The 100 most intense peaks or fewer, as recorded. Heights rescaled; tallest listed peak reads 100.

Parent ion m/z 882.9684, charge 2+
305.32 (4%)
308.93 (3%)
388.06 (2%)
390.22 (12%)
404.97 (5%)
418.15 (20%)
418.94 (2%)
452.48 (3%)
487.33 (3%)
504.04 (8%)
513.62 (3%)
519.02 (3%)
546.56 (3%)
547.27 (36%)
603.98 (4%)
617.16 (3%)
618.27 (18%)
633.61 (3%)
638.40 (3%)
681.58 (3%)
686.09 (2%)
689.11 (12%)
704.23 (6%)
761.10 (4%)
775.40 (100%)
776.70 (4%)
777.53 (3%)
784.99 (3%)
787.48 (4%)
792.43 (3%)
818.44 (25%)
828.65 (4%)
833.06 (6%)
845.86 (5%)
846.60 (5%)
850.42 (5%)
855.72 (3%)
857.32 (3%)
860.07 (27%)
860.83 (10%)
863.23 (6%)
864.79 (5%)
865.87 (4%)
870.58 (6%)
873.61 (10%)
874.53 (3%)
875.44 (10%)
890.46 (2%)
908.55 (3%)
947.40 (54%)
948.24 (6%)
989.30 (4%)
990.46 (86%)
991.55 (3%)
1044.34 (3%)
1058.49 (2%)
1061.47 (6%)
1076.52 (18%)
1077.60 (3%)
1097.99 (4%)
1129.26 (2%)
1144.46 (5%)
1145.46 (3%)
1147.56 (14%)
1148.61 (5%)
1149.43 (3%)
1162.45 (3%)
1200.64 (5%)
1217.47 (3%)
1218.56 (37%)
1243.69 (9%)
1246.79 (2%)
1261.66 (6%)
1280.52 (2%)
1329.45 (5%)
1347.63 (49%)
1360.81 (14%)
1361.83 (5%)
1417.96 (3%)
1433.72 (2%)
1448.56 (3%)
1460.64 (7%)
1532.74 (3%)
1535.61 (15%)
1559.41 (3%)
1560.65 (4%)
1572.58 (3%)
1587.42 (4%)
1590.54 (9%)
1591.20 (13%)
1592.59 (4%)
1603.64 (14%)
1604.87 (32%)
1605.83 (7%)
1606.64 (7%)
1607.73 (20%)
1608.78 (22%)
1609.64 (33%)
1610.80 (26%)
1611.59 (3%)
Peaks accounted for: 704.23 y_6 | 775.40 y_7 +A | 890.46 y_8 +D | 947.40 y_9 +G | 1076.52 y_10 +E | 1147.56 y_11 +A | 1218.56 y_12 +A | 1347.63 y_13 +E | 418.15 b_1 +(itraq8)-L | 547.27 b_2 +E | 618.27 b_3 +A | 818.44 b_5 +AE | 875.44 b_6 +G | 990.46 b_7 +D | 1061.47 b_8 +A | 1261.66 b_10 +TV | 1360.81 b_11 +V | 1058.49 y_10-18 | 1200.64 y_12-18 | 1144.46 b_9-18 | 1243.69 b_10-18 | 390.22 a_1 | 1433.72 a_12 | 948.24 y_9 isotope | 991.55 b_7 isotope | 1077.60 y_10 isotope | 1145.46 b_9-18 isotope | 1148.61 y_11 isotope | 1361.83 b_11 isotope
Leading candidate: (itraq8)-LEAAEGDATVVTER
Probability correct: 0.99
Modified residues: an iTRAQ 8-plex tag on the N-terminus
Formula: C67[13C]7H125N20[15N]O28
Theoretical neutral mass: 1763.9208 Da
Matched intensity: 55%
Backbone bonds with an ion: 10 of 13
Source protein: Heterogeneous nuclear rnp K-like protein 2 (HEK2, P38199)
Species: Saccharomyces cerevisiae

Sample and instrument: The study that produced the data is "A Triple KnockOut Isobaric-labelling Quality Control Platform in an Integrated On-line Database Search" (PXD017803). Sample: Saccharomyces cerevisiae. Digestion protease: trypsin. Fragmentation mode: CID. Fragments were measured at unit resolution, so match them within 0.5 m/z.